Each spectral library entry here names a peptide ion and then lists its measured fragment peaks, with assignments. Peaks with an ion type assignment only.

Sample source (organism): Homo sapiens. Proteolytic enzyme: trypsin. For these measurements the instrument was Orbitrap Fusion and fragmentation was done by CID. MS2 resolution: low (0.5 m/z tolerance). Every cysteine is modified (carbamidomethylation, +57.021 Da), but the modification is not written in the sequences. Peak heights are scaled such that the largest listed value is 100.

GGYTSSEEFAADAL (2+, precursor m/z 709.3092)
<pre>
(132.17 m/z, 41) y1
(203.12 m/z, 66) y2
(318.19 m/z, 37) y3
(379.17 m/z, 53) b4
(448.29 m/z, 54) b5-18
(466.14 m/z, 70) b5
(553.27 m/z, 35) b6
(607.37 m/z, 51) y6
(811.25 m/z, 54) b8
(940.41 m/z, 43) b9-18
(958.44 m/z, 66) b9
(1011.52 m/z, 36) b10-18
(1029.40 m/z, 57) b10
(1100.36 m/z, 58) b11
(1101.49 m/z, 45) b11 iso1
(1140.42 m/z, 33) y11
(1215.58 m/z, 100) b12
</pre>
Estimated confidence: high

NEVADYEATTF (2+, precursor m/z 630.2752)
<pre>
(166.01 m/z, 8) y1
(216.13 m/z, 8) a2
(244.03 m/z, 15) b2
(267.11 m/z, 14) y2
(343.14 m/z, 14) b3
(414.33 m/z, 8) b4
(692.27 m/z, 7) b6
(917.66 m/z, 100) y8
(965.43 m/z, 7) a9
(993.37 m/z, 9) b9
(1016.39 m/z, 7) y9
(1094.60 m/z, 9) b10
</pre>
Estimated confidence: high

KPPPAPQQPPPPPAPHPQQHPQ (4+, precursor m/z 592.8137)
<pre>
(244.16 m/z, 8) y2
(358.86 m/z, 13) b7(2+)
(367.62 m/z, 10) y6(2+)
(422.96 m/z, 21) b8(2+)
(444.50 m/z, 13) y12(3+)
(476.79 m/z, 22) y13(3+)
(491.32 m/z, 22) b5
(492.36 m/z, 8) b5 iso1
(509.10 m/z, 88) y4 or y14(3+)
(617.55 m/z, 27) y11(2+)
(666.10 m/z, 71) y12(2+)
(714.62 m/z, 86) y13(2+)
(734.46 m/z, 6) y6
(763.09 m/z, 100) y14(2+)
(844.52 m/z, 51) b8
(845.53 m/z, 27) b8 iso1
</pre>
Estimated confidence: high